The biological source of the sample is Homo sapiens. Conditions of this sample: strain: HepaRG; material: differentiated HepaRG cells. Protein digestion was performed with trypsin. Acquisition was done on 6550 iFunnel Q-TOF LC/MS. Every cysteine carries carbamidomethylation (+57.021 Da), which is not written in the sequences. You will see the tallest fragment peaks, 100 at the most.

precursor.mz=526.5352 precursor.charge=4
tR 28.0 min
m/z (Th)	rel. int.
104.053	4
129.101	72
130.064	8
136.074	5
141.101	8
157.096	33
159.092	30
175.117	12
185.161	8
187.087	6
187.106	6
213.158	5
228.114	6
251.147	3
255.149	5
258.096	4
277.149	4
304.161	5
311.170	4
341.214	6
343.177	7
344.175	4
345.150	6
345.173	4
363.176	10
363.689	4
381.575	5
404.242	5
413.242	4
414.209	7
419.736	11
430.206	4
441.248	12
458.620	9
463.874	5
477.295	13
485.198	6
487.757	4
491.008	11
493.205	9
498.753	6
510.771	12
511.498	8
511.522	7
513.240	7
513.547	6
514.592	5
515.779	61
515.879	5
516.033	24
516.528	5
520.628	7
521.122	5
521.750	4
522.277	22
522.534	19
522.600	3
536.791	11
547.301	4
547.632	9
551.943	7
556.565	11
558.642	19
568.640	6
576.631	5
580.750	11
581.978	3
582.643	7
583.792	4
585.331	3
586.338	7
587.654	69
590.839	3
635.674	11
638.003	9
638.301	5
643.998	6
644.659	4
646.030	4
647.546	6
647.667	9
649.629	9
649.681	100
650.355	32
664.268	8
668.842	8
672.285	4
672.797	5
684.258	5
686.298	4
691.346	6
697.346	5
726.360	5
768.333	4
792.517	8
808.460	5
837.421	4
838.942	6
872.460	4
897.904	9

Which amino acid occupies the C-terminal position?
Arginine, written R.

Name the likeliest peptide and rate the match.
{"[Carbamyl]-LWSNSHRPELVRPALER": 0.85}

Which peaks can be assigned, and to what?
129.101 a1, 157.096 b1, 159.092 imm W, 175.117 y1, 304.161 y2, 343.177 b2, 430.206 b3, 477.295 y8^2, 520.628 y13^3, 522.277 precursor-NH3^4, 558.642 y14^3, 585.331 y5, 587.654 y15^3, 649.681 y16^3, 768.333 b6, 872.460 y15-NH3^2

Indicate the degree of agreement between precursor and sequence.
m/z calculated: 526.5356. Resulting error: -0.8 ppm.

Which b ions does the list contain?
b1, b2, b3 and b6.

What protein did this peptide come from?
Aldo-keto reductase family 1 member C2 (AKR1C2, P52895), residues 85 to 101.

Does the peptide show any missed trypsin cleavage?
No, none.